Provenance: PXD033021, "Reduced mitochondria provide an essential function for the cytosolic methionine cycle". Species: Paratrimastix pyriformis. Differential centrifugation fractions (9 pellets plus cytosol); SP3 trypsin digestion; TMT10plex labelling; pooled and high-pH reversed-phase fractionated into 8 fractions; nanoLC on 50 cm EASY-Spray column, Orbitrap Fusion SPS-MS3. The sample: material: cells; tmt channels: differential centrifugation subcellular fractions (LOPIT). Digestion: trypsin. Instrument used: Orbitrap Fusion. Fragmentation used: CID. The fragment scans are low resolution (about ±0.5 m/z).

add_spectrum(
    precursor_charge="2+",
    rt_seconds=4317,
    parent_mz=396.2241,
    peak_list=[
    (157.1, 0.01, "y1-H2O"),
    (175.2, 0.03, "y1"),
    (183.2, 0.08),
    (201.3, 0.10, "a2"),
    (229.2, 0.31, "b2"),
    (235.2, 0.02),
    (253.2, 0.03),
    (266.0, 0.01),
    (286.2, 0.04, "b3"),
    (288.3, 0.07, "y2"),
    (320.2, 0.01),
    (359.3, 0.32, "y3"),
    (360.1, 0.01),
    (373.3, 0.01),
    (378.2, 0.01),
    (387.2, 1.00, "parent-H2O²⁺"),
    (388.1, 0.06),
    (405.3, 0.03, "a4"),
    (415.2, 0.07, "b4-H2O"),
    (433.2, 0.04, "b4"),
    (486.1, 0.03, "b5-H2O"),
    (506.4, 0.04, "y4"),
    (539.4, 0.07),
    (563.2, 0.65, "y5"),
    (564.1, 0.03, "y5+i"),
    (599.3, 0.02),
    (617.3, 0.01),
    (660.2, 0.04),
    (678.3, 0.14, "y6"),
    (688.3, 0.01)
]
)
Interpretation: LDGFALR (prob. 99%)
Mods: none
Molecular formula: C36H58N10O10
Theoretical neutral mass: 790.4337 Da
Error: -0.1 ppm
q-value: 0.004
Source protein: Glyceraldehyde-3-phosphate dehydrogenase (GAPDH3, A0SNX1)
Position in protein: 242-248
Taxon: Paratrimastix pyriformis
Measured neutral mass: 790.434 Da
Residues the ladder does not order: none